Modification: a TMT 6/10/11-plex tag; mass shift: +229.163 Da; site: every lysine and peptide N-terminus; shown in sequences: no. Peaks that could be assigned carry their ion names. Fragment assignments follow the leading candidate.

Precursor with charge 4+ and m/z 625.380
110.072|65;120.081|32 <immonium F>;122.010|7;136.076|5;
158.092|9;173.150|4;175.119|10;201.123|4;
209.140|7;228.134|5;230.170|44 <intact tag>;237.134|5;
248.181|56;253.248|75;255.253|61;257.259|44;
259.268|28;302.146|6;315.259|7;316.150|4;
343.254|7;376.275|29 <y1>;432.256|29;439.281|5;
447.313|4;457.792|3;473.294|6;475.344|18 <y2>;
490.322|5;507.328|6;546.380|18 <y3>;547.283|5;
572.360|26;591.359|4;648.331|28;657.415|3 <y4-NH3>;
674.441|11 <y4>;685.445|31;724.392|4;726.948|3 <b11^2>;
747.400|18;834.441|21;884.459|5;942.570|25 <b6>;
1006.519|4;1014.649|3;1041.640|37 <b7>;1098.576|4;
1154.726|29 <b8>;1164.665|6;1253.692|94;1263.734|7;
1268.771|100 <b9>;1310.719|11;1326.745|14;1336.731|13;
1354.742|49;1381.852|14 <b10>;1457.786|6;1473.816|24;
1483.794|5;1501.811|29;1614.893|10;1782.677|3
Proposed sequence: RQPALFVINIASGEVQAVK - confident
Modified residues: only the fixed ones; Formula: C108[13C]8H194N28[15N]2O30; Theoretical neutral mass: 2497.4786 Da; Bond coverage: 10 of 18; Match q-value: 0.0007; Order not shown by the fragments: R1-F6, S12-V15

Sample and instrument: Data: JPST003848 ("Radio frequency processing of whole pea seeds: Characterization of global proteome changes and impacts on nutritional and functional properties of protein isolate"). Sample from Lathyrus oleraceus subsp. oleraceus. Experimental condition: material: seed protein isolate. The peptides result from digestion with trypsin. Recorded on Q Exactive.